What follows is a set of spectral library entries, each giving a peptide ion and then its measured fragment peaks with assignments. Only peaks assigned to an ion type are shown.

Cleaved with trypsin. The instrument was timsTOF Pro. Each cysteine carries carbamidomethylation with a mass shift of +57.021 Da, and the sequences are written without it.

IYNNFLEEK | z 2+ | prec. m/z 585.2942
(249.157) 41 "a2"
(276.151) 36 "y2"
(391.196) 40 "b3"
(405.194) 31 "y3"
(505.238) 53 "b4"
(518.275) 42 "y4"
(635.289) 10 "b5-NH3"
(893.440) 98 "y7"
(894.442) 100 "b7"
(1039.476) 27 "y8-NH3"
(1056.496) 19 "y8"
P(correct): 0.99

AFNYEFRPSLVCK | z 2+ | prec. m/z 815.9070
(290.114) 2 "y2-NH3"
(307.141) 3 "y2"
(333.152) 2 "b3"
(613.302) 2 "b10²⁺"
(698.342) 2 "y11-NH3²⁺"
(703.379) 4 "y6"
(859.475) 1 "y7"
(928.431) 3 "b7"
(1006.544) 5 "y8"
(1135.593) 7 "y9"
(1225.599) 2 "b10"
(1296.664) 3 "a11"
(1298.657) 2 "y10"
(1324.666) 6 "b11"
(1412.695) 7 "y11"
(1484.693) 2 "b12"
(1559.764) 9 "y12"
(1630.799) 100 "p"
P(correct): 0.99